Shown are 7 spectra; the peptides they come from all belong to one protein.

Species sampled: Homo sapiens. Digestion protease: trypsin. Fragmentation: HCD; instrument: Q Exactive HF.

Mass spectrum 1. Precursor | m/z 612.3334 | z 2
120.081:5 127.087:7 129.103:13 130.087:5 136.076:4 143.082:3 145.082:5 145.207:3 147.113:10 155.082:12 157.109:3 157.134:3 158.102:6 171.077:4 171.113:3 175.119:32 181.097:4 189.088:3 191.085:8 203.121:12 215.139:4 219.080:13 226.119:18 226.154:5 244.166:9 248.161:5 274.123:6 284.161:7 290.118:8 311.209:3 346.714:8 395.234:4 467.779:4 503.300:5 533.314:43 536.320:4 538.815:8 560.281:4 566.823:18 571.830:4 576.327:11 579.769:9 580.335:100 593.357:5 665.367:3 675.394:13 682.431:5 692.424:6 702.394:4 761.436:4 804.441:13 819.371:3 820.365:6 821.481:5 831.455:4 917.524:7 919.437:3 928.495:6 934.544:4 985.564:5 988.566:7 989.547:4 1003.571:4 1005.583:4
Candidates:
  M(+15.99)AALEVYVRR: confident
Fragment annotation:
120.081 5 unknown
127.087 7 unknown
129.103 13 unknown
130.087 5 unknown
136.076 4 imm. Y
143.082 3 unknown
145.082 5 unknown
145.207 3 unknown
147.113 10 unknown
155.082 12 b2-CH4SO
157.109 3 y1-H2O
157.134 3 unknown
158.102 6 unknown
171.077 4 unknown
171.113 3 unknown
175.119 32 y1
181.097 4 unknown
189.088 3 unknown
191.085 8 a2
203.121 12 unknown
215.139 4 unknown
219.080 13 b2
226.119 18 b3-CH4SO
226.154 5 unknown
244.166 9 unknown
248.161 5 unknown
274.123 6 unknown
284.161 7 unknown
290.118 8 b3
311.209 3 unknown
346.714 8 y5 2+
395.234 4 unknown
467.779 4 y7 2+
503.300 5 y8 2+
533.314 43 unknown
536.320 4 unknown
538.815 8 y9 2+
560.281 4 unknown
566.823 18 unknown
571.830 4 unknown
576.327 11 y4-NH3
579.769 9 unknown
580.335 100 p-CH4SO 2+
593.357 5 y4
665.367 3 unknown
675.394 13 y5-NH3
682.431 5 unknown
692.424 6 y5
702.394 4 unknown
761.436 4 unknown
804.441 13 y6-NH3
819.371 3 unknown
820.365 6 unknown
821.481 5 unknown
831.455 4 unknown
917.524 7 y7-NH3
919.437 3 unknown
928.495 6 unknown
934.544 4 y7
985.564 5 unknown
988.566 7 y8-NH3
989.547 4 unknown
1003.571 4 unknown
1005.583 4 y8

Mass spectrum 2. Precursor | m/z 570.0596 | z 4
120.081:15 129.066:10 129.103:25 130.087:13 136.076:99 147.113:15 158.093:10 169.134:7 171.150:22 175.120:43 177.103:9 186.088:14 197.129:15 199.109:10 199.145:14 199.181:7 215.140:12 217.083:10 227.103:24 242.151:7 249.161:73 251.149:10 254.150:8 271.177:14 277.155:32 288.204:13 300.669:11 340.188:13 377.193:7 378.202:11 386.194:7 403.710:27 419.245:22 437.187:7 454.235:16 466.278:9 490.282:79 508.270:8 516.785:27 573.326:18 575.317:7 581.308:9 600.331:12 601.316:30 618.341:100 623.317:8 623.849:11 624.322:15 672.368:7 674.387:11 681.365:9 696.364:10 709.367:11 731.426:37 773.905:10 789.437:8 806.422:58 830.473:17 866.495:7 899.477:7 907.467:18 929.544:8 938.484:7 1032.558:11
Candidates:
  KKIHNANPELTDGQIQAMLR: confident
Fragment annotation:
120.081 15 unknown
129.066 10 unknown
129.103 25 b2 2+
130.087 13 unknown
136.076 99 unknown
147.113 15 unknown
158.093 10 y1-NH3
169.134 7 unknown
171.150 22 unknown
175.120 43 y1
177.103 9 unknown
186.088 14 internal NA
197.129 15 internal LT-H2O
199.109 10 internal PE-CO
199.145 14 unknown
199.181 7 unknown
215.140 12 internal LT
217.083 10 internal TD
227.103 24 internal PE
242.151 7 internal QI
249.161 73 unknown
251.149 10 internal IH
254.150 8 unknown
271.177 14 y2-NH3
277.155 32 unknown
288.204 13 y2
300.669 11 unknown
340.188 13 internal PEL
377.193 7 unknown
378.202 11 unknown
386.194 7 unknown
403.710 27 unknown
419.245 22 y3
437.187 7 unknown
454.235 16 unknown
466.278 9 unknown
490.282 79 y4
508.270 8 b9-NH3 2+
516.785 27 b9 2+
573.326 18 b10 2+
575.317 7 unknown
581.308 9 unknown
600.331 12 unknown
601.316 30 y5-NH3
618.341 100 y5
623.317 8 unknown
623.849 11 b11 2+
624.322 15 unknown
672.368 7 unknown
674.387 11 unknown
681.365 9 b12 2+
696.364 10 unknown
709.367 11 unknown
731.426 37 y6
773.905 10 b14 2+
789.437 8 b7-NH3
806.422 58 unknown
830.473 17 unknown
866.495 7 unknown
899.477 7 y8-NH3
907.467 18 unknown
929.544 8 unknown
938.484 7 unknown
1032.558 11 b9

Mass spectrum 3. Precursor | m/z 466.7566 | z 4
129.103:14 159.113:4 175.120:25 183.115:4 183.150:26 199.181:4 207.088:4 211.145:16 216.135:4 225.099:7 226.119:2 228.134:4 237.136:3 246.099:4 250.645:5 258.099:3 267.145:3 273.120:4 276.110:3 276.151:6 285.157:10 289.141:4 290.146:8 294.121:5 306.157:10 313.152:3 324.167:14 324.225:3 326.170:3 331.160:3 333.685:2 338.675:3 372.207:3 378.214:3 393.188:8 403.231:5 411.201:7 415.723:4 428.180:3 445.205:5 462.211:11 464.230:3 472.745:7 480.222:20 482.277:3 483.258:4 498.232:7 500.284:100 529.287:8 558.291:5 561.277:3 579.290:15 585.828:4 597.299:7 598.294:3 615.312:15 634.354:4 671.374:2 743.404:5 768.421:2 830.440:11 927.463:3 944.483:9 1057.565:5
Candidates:
  SVHSSVPLLNSKDPIDR: confident
Fragment annotation:
129.103 14 unknown
159.113 4 a2
175.120 25 y1
183.115 4 unknown
183.150 26 internal PL-CO
199.181 4 unknown
207.088 4 internal HS-H2O
211.145 16 internal PL
216.135 4 internal SK
225.099 7 internal HS
226.119 2 unknown
228.134 4 internal LN
237.136 3 internal VH
246.099 4 unknown
250.645 5 y4 2+
258.099 3 unknown
267.145 3 unknown
273.120 4 y2-NH3
276.110 3 unknown
276.151 6 unknown
285.157 10 unknown
289.141 4 unknown
290.146 8 y2
294.121 5 unknown
306.157 10 b3-H2O
313.152 3 internal SKD-H2O
324.167 14 b3
324.225 3 unknown
326.170 3 internal DPI
331.160 3 internal SKD
333.685 2 unknown
338.675 3 b7-H2O 2+
372.207 3 y6 2+
378.214 3 unknown
393.188 8 b4-H2O
403.231 5 y3
411.201 7 b4
415.723 4 y7 2+
428.180 3 unknown
445.205 5 internal NSKD
462.211 11 unknown
464.230 3 y8-NH3 2+
472.745 7 y8 2+
480.222 20 b5-H2O
482.277 3 y4-H2O
483.258 4 y4-NH3
498.232 7 b5
500.284 100 y4
529.287 8 y9 2+
558.291 5 unknown
561.277 3 unknown
579.290 15 b6-H2O
585.828 4 y10 2+
597.299 7 b6
598.294 3 unknown
615.312 15 y5
634.354 4 y11 2+
671.374 2 unknown
743.404 5 y6
768.421 2 unknown
830.440 11 y7
927.463 3 y8-NH3
944.483 9 y8
1057.565 5 y9

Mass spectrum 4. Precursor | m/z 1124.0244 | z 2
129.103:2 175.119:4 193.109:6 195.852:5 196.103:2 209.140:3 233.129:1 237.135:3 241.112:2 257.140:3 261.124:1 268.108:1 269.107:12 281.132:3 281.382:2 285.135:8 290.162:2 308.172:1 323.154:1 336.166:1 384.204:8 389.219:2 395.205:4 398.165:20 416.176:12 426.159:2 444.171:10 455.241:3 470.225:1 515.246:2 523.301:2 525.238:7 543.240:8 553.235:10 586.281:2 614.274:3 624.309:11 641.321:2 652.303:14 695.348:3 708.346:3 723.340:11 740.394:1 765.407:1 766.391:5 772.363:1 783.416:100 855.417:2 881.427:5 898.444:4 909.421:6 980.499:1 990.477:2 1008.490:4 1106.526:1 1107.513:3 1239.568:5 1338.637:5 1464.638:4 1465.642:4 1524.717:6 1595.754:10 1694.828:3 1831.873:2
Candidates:
  HMFHVAWVDPEDPYKGYR: confident
Fragment annotation:
129.103 2 unknown
175.119 4 y1
193.109 6 unknown
195.852 5 unknown
196.103 2 unknown
209.140 3 internal HV-CO
233.129 1 internal PY-CO
237.135 3 internal HV
241.112 2 a2
257.140 3 internal FH-CO
261.124 1 internal PY
268.108 1 unknown
269.107 12 b2
281.132 3 unknown
281.382 2 unknown
285.135 8 internal FH
290.162 2 unknown
308.172 1 internal HVA
323.154 1 unknown
336.166 1 unknown
384.204 8 internal FHV
389.219 2 internal PYK
395.205 4 y3
398.165 20 b3-H2O
416.176 12 b3
426.159 2 unknown
444.171 10 unknown
455.241 3 internal FHVA
470.225 1 unknown
515.246 2 internal MFHV
523.301 2 y4
525.238 7 a4
543.240 8 unknown
553.235 10 b4
586.281 2 unknown
614.274 3 unknown
624.309 11 a5
641.321 2 unknown
652.303 14 b5
695.348 3 a6
708.346 3 unknown
723.340 11 b6
740.394 1 unknown
765.407 1 unknown
766.391 5 y6-NH3
772.363 1 unknown
783.416 100 y6
855.417 2 unknown
881.427 5 a7
898.444 4 y7
909.421 6 b7
980.499 1 a8
990.477 2 b8-H2O
1008.490 4 b8
1106.526 1 y9-H2O
1107.513 3 y9-NH3
1239.568 5 y10
1338.637 5 y11
1464.638 4 b12
1465.642 4 b12 isotope
1524.717 6 y12
1595.754 10 y13
1694.828 3 y14
1831.873 2 y15

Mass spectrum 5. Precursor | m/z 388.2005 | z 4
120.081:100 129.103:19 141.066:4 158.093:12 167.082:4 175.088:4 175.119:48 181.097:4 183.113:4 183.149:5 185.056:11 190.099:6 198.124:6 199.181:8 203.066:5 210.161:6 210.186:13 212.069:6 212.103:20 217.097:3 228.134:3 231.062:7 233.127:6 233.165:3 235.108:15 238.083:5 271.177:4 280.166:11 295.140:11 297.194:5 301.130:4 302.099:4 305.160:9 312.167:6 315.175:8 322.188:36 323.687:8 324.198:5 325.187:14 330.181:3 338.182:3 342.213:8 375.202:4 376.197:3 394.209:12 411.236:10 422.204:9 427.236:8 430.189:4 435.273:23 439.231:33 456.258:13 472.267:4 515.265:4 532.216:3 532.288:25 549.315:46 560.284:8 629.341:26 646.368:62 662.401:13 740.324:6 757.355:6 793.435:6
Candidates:
  KVNNADDFPNLFR: confident
Fragment annotation:
120.081 100 imm. F
129.103 19 unknown
141.066 4 unknown
158.093 12 y1-NH3
167.082 4 unknown
175.088 4 unknown
175.119 48 y1
181.097 4 unknown
183.113 4 unknown
183.149 5 unknown
185.056 11 unknown
190.099 6 unknown
198.124 6 unknown
199.181 8 unknown
203.066 5 internal DD-CO
210.161 6 b2-H2O
210.186 13 unknown
212.069 6 unknown
212.103 20 internal PN
217.097 3 unknown
228.134 3 internal NL
231.062 7 internal DD
233.127 6 unknown
233.165 3 unknown
235.108 15 unknown
238.083 5 unknown
271.177 4 unknown
280.166 11 unknown
295.140 11 unknown
297.194 5 unknown
301.130 4 unknown
302.099 4 internal ADD
305.160 9 y2-NH3
312.167 6 unknown
315.175 8 y5-NH3 2+
322.188 36 y2
323.687 8 y5 2+
324.198 5 unknown
325.187 14 b3-NH3
330.181 3 unknown
338.182 3 unknown
342.213 8 b3
375.202 4 internal NLF
376.197 3 unknown
394.209 12 unknown
411.236 10 unknown
422.204 9 unknown
427.236 8 unknown
430.189 4 unknown
435.273 23 y3
439.231 33 b4-NH3
456.258 13 b4
472.267 4 unknown
515.265 4 unknown
532.216 3 unknown
532.288 25 y4-NH3
549.315 46 y4
560.284 8 unknown
629.341 26 y5-NH3
646.368 62 y5
662.401 13 unknown
740.324 6 b7-NH3
757.355 6 b7
793.435 6 y6

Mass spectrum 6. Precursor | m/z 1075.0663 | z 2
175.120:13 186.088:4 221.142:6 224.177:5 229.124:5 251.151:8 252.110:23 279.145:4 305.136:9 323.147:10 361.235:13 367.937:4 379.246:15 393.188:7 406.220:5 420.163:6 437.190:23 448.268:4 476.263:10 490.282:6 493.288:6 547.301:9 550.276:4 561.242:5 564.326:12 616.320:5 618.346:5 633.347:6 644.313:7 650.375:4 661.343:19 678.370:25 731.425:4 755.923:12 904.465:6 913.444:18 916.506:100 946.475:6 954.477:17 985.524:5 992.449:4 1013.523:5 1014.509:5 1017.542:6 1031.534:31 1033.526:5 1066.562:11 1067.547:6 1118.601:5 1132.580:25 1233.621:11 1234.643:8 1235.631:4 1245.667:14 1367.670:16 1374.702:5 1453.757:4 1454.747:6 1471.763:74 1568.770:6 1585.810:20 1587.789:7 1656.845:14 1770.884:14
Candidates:
  KIHNANPELTDGQIQAMLR: confident
Fragment annotation:
175.120 13 y1
186.088 4 internal NA
221.142 6 unknown
224.177 5 b2-H2O
229.124 5 unknown
251.151 8 internal IH
252.110 23 internal HN
279.145 4 unknown
305.136 9 unknown
323.147 10 internal HNA
361.235 13 b3-H2O
367.937 4 unknown
379.246 15 b3
393.188 7 unknown
406.220 5 unknown
420.163 6 unknown
437.190 23 internal HNAN
448.268 4 unknown
476.263 10 b4-NH3
490.282 6 y4
493.288 6 b4
547.301 9 b5-NH3
550.276 4 unknown
561.242 5 unknown
564.326 12 b5
616.320 5 unknown
618.346 5 y5
633.347 6 unknown
644.313 7 unknown
650.375 4 a6
661.343 19 b6-NH3
678.370 25 b6
731.425 4 y6
755.923 12 unknown
904.465 6 b8
913.444 18 unknown
916.506 100 y8
946.475 6 unknown
954.477 17 y17 2+
985.524 5 unknown
992.449 4 unknown
1013.523 5 y9-H2O
1014.509 5 y9-NH3
1017.542 6 b9
1031.534 31 y9
1033.526 5 unknown
1066.562 11 p-NH3 2+
1067.547 6 unknown
1118.601 5 b10
1132.580 25 y10
1233.621 11 b11
1234.643 8 unknown
1235.631 4 unknown
1245.667 14 y11
1367.670 16 unknown
1374.702 5 y12
1453.757 4 y13-H2O
1454.747 6 y13-NH3
1471.763 74 y13
1568.770 6 y14-NH3
1585.810 20 y14
1587.789 7 unknown
1656.845 14 y15
1770.884 14 y16

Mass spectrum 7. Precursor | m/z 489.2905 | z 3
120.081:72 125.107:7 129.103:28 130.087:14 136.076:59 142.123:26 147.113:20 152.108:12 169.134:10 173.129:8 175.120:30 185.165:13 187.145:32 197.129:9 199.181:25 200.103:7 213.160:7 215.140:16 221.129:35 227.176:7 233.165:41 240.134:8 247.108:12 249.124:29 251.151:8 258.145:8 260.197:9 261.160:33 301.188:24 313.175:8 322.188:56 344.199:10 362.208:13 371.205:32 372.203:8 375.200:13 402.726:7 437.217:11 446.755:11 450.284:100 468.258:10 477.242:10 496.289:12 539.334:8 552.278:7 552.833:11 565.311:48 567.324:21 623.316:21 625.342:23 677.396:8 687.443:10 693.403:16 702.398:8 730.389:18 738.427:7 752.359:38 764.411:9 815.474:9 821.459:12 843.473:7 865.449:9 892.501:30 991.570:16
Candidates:
  LTFLVAQKDFRK: confident
Fragment annotation:
120.081 72 imm. F
125.107 7 unknown
129.103 28 y1-H2O
130.087 14 y1-NH3
136.076 59 unknown
142.123 26 unknown
147.113 20 y1
152.108 12 unknown
169.134 10 unknown
173.129 8 unknown
175.120 30 unknown
185.165 13 unknown
187.145 32 a2
197.129 9 b2-H2O
199.181 25 unknown
200.103 7 unknown
213.160 7 unknown
215.140 16 b2
221.129 35 unknown
227.176 7 unknown
233.165 41 unknown
240.134 8 unknown
247.108 12 unknown
249.124 29 unknown
251.151 8 unknown
258.145 8 unknown
260.197 9 unknown
261.160 33 unknown
301.188 24 unknown
313.175 8 unknown
322.188 56 unknown
344.199 10 b3-H2O
362.208 13 b3
371.205 32 unknown
372.203 8 unknown
375.200 13 unknown
402.726 7 y6-NH3 2+
437.217 11 unknown
446.755 11 y7 2+
450.284 100 y3
468.258 10 unknown
477.242 10 unknown
496.289 12 y8 2+
539.334 8 unknown
552.278 7 unknown
552.833 11 y9 2+
565.311 48 y4
567.324 21 unknown
623.316 21 unknown
625.342 23 unknown
677.396 8 unknown
687.443 10 unknown
693.403 16 y5
702.398 8 unknown
730.389 18 unknown
738.427 7 unknown
752.359 38 unknown
764.411 9 unknown
815.474 9 unknown
821.459 12 y6
843.473 7 unknown
865.449 9 unknown
892.501 30 y7
991.570 16 y8

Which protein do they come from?
Acetyl-CoA carboxylase 1 (ACACA, Q13085).